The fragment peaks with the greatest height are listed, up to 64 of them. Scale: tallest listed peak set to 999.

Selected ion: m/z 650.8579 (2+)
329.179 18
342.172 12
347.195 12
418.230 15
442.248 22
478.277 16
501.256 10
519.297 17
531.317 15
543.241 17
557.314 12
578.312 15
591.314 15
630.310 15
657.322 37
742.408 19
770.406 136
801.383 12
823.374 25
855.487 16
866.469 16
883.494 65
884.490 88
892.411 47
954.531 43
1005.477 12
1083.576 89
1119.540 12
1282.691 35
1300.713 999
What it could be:
1. REIEELLAEAK (prob. 99%)
Mods: none
Elemental formula: C56H97N15O20
Precursor mass error: -1.7 ppm
Explained intensity: 79%
Species: Homo sapiens
Measured neutral mass: 1299.701 Da
Order taken from the database: R1-E5, A10-K11
Interpreted peaks: {"329.179": "y3-H2O", "347.195": "y3", "418.230": "y4", "442.248": "b7++", "531.317": "y5", "657.322": "b5", "770.406": "b6", "866.469": "b7-NH3", "883.494": "b7", "954.531": "b8", "1083.576": "b9", "1300.713": "parent"}

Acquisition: This one is from Homo sapiens. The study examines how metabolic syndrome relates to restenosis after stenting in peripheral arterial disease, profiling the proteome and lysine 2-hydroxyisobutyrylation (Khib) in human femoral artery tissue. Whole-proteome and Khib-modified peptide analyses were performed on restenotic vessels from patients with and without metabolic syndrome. Digest: trypsin. The mass spectrometer used for acquisition was timsTOF Pro. The software merged each recognised isotope cluster into one peak at charge 1.